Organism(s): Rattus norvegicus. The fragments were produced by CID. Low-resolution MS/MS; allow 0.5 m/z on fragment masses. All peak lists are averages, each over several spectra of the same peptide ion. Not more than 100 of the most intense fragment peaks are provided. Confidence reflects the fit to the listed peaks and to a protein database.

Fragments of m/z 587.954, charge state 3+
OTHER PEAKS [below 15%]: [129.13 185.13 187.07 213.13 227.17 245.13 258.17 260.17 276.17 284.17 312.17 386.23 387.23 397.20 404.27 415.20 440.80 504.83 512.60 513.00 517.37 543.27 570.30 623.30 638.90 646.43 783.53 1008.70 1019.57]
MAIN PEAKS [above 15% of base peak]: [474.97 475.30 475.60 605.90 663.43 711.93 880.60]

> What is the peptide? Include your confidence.
1. Q[Gln->pyro-Glu]DLPDAMKPHEIQEK | very strong

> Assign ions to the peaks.
- 227.17: b2
- 387.23: y3-NH3
- 404.27: y3
- 440.80: y7 2+
- 474.97: y12 3+
- 504.83: y8 2+
- 513.00: y13 3+
- 517.37: y4
- 570.30: y9 2+
- 605.90: y10 2+
- 646.43: y5
- 663.43: y11 2+
- 711.93: y12 2+
- 783.53: y6
- 880.60: y7
- 1008.70: y8

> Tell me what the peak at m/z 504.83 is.
Peak at m/z 504.83, assigned y8 2+: the last 8 residues (KPHEIQEK), charge 2+.

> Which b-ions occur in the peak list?
b2.